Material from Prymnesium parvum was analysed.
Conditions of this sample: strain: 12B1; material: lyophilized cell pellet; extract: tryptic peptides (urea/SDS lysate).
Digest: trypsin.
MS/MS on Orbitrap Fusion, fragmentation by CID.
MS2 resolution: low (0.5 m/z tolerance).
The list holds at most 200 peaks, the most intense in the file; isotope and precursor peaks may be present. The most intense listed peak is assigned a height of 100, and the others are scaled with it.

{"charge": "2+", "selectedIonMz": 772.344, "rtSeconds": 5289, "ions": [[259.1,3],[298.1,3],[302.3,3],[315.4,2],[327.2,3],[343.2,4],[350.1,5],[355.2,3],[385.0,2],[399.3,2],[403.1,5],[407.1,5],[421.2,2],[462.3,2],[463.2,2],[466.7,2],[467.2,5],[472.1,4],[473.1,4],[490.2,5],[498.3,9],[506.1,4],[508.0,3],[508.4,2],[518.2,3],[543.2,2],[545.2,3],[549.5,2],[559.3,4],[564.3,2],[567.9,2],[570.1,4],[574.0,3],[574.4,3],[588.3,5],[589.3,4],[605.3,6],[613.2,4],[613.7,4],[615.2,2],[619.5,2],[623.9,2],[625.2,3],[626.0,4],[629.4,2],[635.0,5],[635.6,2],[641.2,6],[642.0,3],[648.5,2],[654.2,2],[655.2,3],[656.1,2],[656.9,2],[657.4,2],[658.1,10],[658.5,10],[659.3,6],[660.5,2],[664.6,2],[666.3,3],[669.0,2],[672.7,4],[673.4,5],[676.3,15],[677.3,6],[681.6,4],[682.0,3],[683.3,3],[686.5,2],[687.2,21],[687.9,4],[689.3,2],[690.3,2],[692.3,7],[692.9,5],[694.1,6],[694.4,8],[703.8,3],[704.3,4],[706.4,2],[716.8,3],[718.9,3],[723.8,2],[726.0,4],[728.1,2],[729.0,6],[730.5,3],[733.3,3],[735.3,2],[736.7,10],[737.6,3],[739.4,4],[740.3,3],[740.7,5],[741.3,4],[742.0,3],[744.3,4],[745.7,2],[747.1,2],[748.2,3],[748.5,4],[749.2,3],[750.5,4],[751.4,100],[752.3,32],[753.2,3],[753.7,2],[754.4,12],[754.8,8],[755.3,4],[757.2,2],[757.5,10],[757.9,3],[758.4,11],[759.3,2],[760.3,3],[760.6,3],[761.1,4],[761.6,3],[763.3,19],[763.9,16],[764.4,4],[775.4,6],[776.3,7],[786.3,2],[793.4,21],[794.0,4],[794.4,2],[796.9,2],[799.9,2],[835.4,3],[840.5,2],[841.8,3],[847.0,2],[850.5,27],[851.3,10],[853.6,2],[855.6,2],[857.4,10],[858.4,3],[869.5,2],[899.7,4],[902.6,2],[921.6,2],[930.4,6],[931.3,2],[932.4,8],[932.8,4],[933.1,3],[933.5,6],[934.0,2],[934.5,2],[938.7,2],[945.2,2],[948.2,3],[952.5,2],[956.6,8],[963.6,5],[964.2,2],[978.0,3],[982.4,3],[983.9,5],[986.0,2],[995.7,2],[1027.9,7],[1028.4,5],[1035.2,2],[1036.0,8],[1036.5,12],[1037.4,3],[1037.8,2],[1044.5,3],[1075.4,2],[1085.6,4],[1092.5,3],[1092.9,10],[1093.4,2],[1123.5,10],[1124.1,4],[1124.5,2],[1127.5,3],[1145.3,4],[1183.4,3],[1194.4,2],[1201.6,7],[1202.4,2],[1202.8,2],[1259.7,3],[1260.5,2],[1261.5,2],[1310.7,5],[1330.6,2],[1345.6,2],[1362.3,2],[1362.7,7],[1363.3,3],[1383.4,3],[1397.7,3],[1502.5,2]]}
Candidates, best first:
  SFDASWVPC[Carbamidomethyl]M[Oxidation]ISK (0.99)
Formula: C68H102N16O21S2
Calculated mass: 1542.6847 Da
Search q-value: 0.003
Protein: Kinesin motor domain-containing protein (AB1Y20_009661, A0AB34K2N5)
Position in protein: 1353-1365
Species: Prymnesium parvum
Ion assignments:
m/z 350.1: b3
m/z 421.2: b4
m/z 490.2: b5-H2O
m/z 676.3: b6-H2O
m/z 677.3: b6-H2O iso1
m/z 694.4: b6
m/z 751.4: y6
m/z 752.3: y6 iso1
m/z 763.3: precursor-H2O(2+)
m/z 775.4: b7-H2O
m/z 793.4: b7
m/z 850.5: y7
m/z 851.3: y7 iso1
m/z 1036.5: y8
m/z 1037.4: y8 iso1
m/z 1123.5: y9
m/z 1310.7: b11
m/z 1397.7: b12